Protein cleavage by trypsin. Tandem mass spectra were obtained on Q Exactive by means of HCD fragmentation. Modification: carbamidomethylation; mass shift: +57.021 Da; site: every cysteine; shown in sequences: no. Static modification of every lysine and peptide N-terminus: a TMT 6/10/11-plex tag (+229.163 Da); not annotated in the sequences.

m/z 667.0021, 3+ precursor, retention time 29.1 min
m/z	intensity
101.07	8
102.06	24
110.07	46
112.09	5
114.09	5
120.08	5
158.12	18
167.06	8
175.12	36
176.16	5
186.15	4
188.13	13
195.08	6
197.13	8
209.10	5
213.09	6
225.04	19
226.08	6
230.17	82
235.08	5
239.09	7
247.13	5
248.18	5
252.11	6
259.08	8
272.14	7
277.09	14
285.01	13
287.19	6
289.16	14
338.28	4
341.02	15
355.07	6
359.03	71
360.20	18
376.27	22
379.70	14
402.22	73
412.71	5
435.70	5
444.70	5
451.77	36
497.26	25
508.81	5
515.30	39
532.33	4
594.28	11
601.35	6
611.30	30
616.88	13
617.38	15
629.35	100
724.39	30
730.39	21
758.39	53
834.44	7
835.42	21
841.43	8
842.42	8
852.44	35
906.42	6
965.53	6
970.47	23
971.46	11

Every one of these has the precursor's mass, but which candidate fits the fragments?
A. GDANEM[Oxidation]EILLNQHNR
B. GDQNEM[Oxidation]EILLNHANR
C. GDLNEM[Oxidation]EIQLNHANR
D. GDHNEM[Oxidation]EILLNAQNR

Answer: C
Matched b and y ions: 4 for A, 8 for B, 13 for C and 4 for D.

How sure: 0.99
Ions assigned: 101.07 (Imm-Q) | 102.06 (Imm-E) | 110.07 (Imm-H) | 112.09 (Imm-R-17) | 175.12 (y1) | 209.10 (internal HA) | 230.17 (cleaved tag) | 252.11 (internal NH) | 259.08 (internal EM[Oxidation]-18) | 272.14 (y2-17) | 277.09 (internal EM[Oxidation]) | 287.19 (b1) | 289.16 (y2) | 360.20 (y3) | 402.22 (b2) | 497.26 (y4) | 515.30 (b3) | 594.28 (y5-17) | 601.35 (a4) | 611.30 (y5) | 629.35 (b4) | 724.39 (y6) | 730.39 (a5) | 758.39 (b5) | 835.42 (y7-17) | 841.43 (b6-64) | 842.42 (b6-64 isotope) | 852.44 (y7) | 965.53 (y8) | 970.47 (b7-64)